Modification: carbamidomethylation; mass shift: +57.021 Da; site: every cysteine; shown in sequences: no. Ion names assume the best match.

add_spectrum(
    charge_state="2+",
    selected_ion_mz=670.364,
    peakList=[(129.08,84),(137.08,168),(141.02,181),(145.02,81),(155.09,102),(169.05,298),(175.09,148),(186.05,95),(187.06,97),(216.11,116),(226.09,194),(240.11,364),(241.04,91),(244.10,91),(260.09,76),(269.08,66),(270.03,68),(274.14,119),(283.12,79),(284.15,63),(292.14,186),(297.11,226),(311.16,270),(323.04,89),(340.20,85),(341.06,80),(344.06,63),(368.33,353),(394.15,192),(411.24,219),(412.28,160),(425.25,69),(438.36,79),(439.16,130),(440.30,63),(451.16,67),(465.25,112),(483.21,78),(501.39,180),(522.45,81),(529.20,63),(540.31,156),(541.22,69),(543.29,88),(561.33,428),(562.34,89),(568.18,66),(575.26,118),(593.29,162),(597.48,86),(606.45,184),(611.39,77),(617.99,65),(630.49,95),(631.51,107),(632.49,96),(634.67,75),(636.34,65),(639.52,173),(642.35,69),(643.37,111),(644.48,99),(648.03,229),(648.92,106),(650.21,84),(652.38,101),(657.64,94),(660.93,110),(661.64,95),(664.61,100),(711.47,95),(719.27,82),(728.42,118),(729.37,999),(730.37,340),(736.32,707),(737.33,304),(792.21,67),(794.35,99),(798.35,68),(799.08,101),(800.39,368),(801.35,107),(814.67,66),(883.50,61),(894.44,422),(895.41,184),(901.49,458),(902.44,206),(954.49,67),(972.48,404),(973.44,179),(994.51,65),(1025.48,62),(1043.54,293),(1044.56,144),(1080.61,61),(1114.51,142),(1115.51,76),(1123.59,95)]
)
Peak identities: 129.08 -> b2, 137.08 -> y1-H2O, 155.09 -> y1, 226.09 -> b3, 269.08 -> a4, 274.14 -> y2-H2O, 292.14 -> y2, 297.11 -> b4, 340.20 -> a5, 368.33 -> b5, 411.24 -> a6, 439.16 -> b6, 451.16 -> y9++, 522.45 -> y11++, 540.31 -> b7, 541.22 -> b7 13C, 543.29 -> y5-H2O, 561.33 -> y5, 562.34 -> y5 13C, 593.29 -> b8-H2O, 606.45 -> y13++, 611.39 -> b8, 729.37 -> y7, 730.37 -> y7 13C, 800.39 -> y8, 801.35 -> y8 13C, 883.50 -> y9-H2O, 901.49 -> y9, 902.44 -> y9 13C, 954.49 -> y10-H2O, 972.48 -> y10, 973.44 -> y10 13C, 1025.48 -> y11-H2O, 1043.54 -> y11, 1044.56 -> y11 13C, 1114.51 -> y12, 1115.51 -> y12 13C
Putative IDs: {"GAPAAATAPAPTAHK[Label:13C(6)15N(2)]": "confident"}
Calculated mass: 1338.7135 Da; Matched intensity: 47%; Cleavages seen: 10 of 14; Protein match: Histone H1.10 (H1-10, Q92522)

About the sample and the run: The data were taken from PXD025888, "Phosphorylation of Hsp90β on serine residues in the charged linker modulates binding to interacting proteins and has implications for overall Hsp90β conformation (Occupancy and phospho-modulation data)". Sample organism: Homo sapiens. Spectra from Orbitrap Fusion. Expect fragment mass errors of up to 0.5 m/z.